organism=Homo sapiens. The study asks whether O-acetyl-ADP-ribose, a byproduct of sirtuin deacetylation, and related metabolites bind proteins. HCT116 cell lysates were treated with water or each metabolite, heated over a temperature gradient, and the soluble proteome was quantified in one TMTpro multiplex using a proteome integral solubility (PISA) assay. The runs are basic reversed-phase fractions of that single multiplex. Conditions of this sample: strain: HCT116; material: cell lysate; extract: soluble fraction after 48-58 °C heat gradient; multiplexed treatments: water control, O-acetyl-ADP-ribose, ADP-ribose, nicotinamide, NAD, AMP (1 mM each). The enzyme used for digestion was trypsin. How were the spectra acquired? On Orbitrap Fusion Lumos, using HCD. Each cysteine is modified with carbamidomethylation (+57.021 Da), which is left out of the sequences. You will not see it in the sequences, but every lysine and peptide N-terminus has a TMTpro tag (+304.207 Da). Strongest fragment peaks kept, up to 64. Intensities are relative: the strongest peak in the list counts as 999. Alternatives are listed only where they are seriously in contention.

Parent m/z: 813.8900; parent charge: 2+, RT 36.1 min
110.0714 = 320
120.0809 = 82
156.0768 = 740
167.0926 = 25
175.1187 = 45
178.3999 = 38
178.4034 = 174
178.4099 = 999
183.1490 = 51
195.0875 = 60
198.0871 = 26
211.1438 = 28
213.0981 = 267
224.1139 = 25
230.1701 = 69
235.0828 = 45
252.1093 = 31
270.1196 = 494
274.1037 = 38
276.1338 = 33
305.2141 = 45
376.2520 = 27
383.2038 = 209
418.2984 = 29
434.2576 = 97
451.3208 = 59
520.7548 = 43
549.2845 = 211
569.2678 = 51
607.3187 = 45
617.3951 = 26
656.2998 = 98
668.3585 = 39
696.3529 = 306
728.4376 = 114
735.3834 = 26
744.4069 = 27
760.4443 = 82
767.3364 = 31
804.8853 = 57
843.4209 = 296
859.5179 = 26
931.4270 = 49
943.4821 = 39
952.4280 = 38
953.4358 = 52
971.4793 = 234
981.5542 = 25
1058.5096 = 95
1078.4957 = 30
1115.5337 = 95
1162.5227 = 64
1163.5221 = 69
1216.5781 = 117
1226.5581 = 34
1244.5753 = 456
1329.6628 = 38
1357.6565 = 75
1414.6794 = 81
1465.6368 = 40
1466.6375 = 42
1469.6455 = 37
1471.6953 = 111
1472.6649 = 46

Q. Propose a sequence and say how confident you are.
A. {"EDFFQSGEIGGH": 0.99}

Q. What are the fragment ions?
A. y1 156.0768 | y3 270.1196 | b8 1244.5753 | imm. H 110.0714 | b3 696.3529 | b4 843.4209 | y2 213.0981 | b5 971.4793 | b2 549.2845 | y4 383.2038 | a8 1216.5781 | b11 1471.6953 | y7 656.2998 | b1 434.2576 | b6 1058.5096 | b7 1115.5337 | imm. F 120.0809 | b10 1414.6794 | b9 1357.6565 | y2-H2O 195.0875 | p-H2O²⁺ 804.8853 | y6 569.2678 | y9 931.4270 | intact tag 305.2141 | a3 668.3585 | a5 943.4821 | int(SGE) 274.1037 | a9 1329.6628 | b8-H2O 1226.5581 | y6-H2O²⁺ 276.1338 | y3-H2O 252.1093 | y8-NH3 767.3364 | y10 1078.4957